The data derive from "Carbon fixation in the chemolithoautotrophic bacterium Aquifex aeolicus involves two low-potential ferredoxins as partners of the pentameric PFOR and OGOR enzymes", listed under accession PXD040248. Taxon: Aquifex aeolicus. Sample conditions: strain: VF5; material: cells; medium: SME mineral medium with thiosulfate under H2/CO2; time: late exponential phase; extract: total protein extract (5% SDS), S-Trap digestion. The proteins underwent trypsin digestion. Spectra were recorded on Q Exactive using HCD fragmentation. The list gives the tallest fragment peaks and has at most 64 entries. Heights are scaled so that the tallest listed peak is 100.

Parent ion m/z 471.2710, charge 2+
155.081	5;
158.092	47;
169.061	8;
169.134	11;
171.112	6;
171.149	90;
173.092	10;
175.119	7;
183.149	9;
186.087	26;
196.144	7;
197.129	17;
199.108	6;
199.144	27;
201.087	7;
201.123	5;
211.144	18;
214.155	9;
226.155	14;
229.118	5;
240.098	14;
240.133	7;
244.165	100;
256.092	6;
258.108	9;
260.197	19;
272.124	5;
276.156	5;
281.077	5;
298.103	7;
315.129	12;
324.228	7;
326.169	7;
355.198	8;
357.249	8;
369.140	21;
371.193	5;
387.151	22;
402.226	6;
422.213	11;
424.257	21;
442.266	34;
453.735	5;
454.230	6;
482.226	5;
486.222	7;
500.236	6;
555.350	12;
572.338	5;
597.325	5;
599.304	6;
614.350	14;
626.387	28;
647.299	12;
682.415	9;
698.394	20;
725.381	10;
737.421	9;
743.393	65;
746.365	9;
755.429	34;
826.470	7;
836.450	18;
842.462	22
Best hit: VVEQEIPK
Match confidence: confident
Mods: none | Chemical formula: C42H72N10O14 | Error: +4.8 ppm | Cleavages seen: 5 of 7 | Protein match: GTPase Der (der, O67749) | Location: 75-82 | Measured neutral mass: 940.527 Da
Ions assigned:
155.081	5 unassigned;
158.092	47 unassigned;
169.061	8 unassigned;
169.134	11 unassigned;
171.112	6 unassigned;
171.149	90 a2;
173.092	10 unassigned;
175.119	7 unassigned;
183.149	9 unassigned;
186.087	26 unassigned;
196.144	7 unassigned;
197.129	17 unassigned;
199.108	6 unassigned;
199.144	27 b2;
201.087	7 unassigned;
201.123	5 unassigned;
211.144	18 unassigned;
214.155	9 unassigned;
226.155	14 y2-H2O;
229.118	5 unassigned;
240.098	14 unassigned;
240.133	7 unassigned;
244.165	100 y2;
256.092	6 unassigned;
258.108	9 unassigned;
260.197	19 unassigned;
272.124	5 unassigned;
276.156	5 unassigned;
281.077	5 unassigned;
298.103	7 unassigned;
315.129	12 unassigned;
324.228	7 unassigned;
326.169	7 unassigned;
355.198	8 unassigned;
357.249	8 y3;
369.140	21 internal EQE-H2O;
371.193	5 internal QEI;
387.151	22 internal EQE;
402.226	6 unassigned;
422.213	11 unassigned;
424.257	21 unassigned;
442.266	34 unassigned;
453.735	5 unassigned;
454.230	6 unassigned;
482.226	5 unassigned;
486.222	7 internal VEQE;
500.236	6 internal EQEI;
555.350	12 unassigned;
572.338	5 unassigned;
597.325	5 y5-NH3;
599.304	6 unassigned;
614.350	14 y5;
626.387	28 unassigned;
647.299	12 unassigned;
682.415	9 unassigned;
698.394	20 unassigned;
725.381	10 y6-H2O;
737.421	9 unassigned;
743.393	65 y6;
746.365	9 unassigned;
755.429	34 unassigned;
826.470	7 unassigned;
836.450	18 unassigned;
842.462	22 y7
Likely also present: NAEALPTPK, 2+, precursor 470.76. Ions: b2 = 186.087 | b3 = 315.129 | y4 = 442.266 | y5 = 555.350 | y6 = 626.387 | y7 = 755.429 | y8 = 826.470